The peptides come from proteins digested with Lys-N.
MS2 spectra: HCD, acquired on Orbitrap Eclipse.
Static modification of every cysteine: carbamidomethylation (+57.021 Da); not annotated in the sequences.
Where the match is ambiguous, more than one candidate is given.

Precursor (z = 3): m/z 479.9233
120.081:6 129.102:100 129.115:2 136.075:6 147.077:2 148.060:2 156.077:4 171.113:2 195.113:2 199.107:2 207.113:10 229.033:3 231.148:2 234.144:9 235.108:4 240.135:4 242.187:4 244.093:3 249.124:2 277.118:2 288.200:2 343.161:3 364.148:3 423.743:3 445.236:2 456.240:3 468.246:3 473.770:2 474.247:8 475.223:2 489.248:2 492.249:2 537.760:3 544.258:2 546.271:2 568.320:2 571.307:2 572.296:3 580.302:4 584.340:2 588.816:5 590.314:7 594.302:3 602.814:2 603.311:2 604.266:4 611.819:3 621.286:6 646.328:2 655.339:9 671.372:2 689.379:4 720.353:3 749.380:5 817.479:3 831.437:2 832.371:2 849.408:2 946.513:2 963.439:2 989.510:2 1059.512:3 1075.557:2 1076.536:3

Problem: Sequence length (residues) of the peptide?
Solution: Number of residues: 12.

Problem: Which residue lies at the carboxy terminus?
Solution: That is serine (S).

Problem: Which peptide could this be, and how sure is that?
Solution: KSFEEKVENLKS
Certainty: 99%

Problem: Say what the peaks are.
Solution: 120.08 [Imm-F], 199.11 [b2-NH3], 234.14 [y2], 343.16 [int VEN], 364.15 [int SFE], 473.77 [y8(2+)], 474.25 [precursor-NH3(3+)], 475.22 [b4-NH3], 489.25 [b8(2+)], 492.25 [b4], 537.76 [b9-NH3(2+)], 546.27 [b9(2+)], 572.30 [y5-H2O], 590.31 [y5], 594.30 [b10-NH3(2+)], 602.81 [b10(2+)], 603.31 [y10-NH3(2+)], 604.27 [b5-NH3], 611.82 [y10(2+)], 621.29 [b5], 646.33 [y11-H2O(2+)], 655.34 [y11(2+)], 671.37 [y6-H2O], 689.38 [y6], 749.38 [b6], 817.48 [y7], 831.44 [b7-NH3], 946.51 [y8], 1075.56 [y9]